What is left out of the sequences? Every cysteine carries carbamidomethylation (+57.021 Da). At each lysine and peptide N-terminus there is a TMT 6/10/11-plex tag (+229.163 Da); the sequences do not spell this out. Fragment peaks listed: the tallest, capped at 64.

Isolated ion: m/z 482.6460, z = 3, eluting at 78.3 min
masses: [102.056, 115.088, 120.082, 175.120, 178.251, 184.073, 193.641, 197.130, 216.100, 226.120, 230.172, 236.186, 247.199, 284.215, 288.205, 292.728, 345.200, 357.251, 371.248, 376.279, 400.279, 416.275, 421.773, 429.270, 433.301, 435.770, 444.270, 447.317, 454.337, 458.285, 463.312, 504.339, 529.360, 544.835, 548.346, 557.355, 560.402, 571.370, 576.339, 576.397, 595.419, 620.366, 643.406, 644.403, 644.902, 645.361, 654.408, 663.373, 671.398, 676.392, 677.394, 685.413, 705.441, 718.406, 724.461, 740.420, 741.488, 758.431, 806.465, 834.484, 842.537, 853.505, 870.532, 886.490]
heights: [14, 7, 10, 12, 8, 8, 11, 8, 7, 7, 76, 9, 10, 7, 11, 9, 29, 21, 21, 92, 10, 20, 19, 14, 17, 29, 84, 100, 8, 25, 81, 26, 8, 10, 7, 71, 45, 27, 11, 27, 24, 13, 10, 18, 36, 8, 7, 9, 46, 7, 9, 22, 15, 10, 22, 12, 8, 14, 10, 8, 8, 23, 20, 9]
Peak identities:
ion	m/z
E immonium	102.056
b1++	193.641
tag ion	230.172
b4++	371.248
y1+	376.279
b5++	435.770
y2+	463.312
y3+	576.397
b3-NH3+	595.419
y4+	705.441
b4-NH3+	724.461
b4+	741.488
y5+	834.484
a5+	842.537
b5-NH3+	853.505
b5+	870.532
Peptide candidates:
1) RLIEELSK | very high, 99%
PTMs: only the fixed ones
Calculated mass: 1444.9019 Da
Precursor error: +9.8 ppm
Matched intensity: 35%
Source protein: CoA-substrate-specific enzyme activase (Dhaf_2933, B8FYN3)
Protein positions: 804-811
Stretches of unproven order: none

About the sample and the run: Source organism: Desulfitobacterium hafniense DCB-2. The sample: strain: DCB-2; material: cells; extract: OFF-Gel peptide fraction; fraction: 07. Digestion: trypsin. The instrument was Orbitrap Fusion Lumos, and the fragmentation method was HCD.